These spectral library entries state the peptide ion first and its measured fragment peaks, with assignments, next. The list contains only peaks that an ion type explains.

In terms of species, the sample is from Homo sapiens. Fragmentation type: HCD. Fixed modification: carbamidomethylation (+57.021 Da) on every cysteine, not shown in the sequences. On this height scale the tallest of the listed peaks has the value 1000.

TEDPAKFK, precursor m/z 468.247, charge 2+
129.103 / 154 y1-H2O
130.087 / 18 y1-NH3
147.114 / 31 y1
169.099 / 19 internal-PA
200.140 / 34 internal-AK
203.103 / 815 a2
213.087 / 29 b2-H2O
227.067 / 23 internal-ED-H2O
231.098 / 573 b2
245.077 / 31 internal-ED
276.171 / 26 y2-H2O
284.124 / 35 internal-DPA
294.181 / 112 y2
295.687 / 117 y5++
297.193 / 113 internal-PAK
328.113 / 32 b3-H2O
346.125 / 276 b3
353.201 / 80 y6++
408.717 / 70 y7-H2O++
409.213 / 19 y7-NH3++
412.220 / 87 internal-DPAK
422.275 / 90 y3
444.262 / 113 internal-PAKF
459.242 / 102 precursor-H2O++
493.313 / 40 y4
590.368 / 1000 y5
687.387 / 36 y6-H2O
705.396 / 571 y6
834.437 / 96 y7
Estimated probability: 99%

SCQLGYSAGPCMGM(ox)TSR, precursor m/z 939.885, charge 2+
129.065 / 78 internal-AG
133.043 / 120 immonium C(cam)
136.075 / 260 immonium Y
155.081 / 68 internal-GP
175.119 / 144 y1
189.086 / 71 internal-TS
214.155 / 135 internal-QL-CO
220.075 / 119 a2
242.149 / 183 internal-QL
248.069 / 732 b2
262.150 / 148 y2
289.096 / 270 internal-CQ
299.171 / 111 internal-QLG
358.117 / 75 b3-H2O
363.199 / 163 y3
376.128 / 931 b3
402.182 / 91 internal-CQL
461.218 / 108 a4
471.202 / 67 b4-H2O
489.211 / 297 b4
503.257 / 135 y5-CH4SO
528.222 / 137 b5-H2O
529.210 / 76 b5-NH3
546.232 / 142 b5
567.254 / 283 y5
634.295 / 65 y6-CH4SO
691.286 / 88 b6-H2O
698.299 / 91 y6
709.295 / 103 b6
807.348 / 71 y15-H2O++
891.379 / 329 y8-CH4SO
948.401 / 679 y9-CH4SO
955.378 / 459 y8
1012.399 / 1000 y9
1019.438 / 500 y10-CH4SO
1083.436 / 531 y10
1106.469 / 813 y11-CH4SO
1170.468 / 938 y11
1269.529 / 265 y12-CH4SO
1326.554 / 780 y13-CH4SO
1333.532 / 275 y12
1372.545 / 67 y13-H2O
1390.556 / 772 y13
1439.640 / 242 y14-CH4SO
1503.632 / 217 y14
Estimated probability: 95%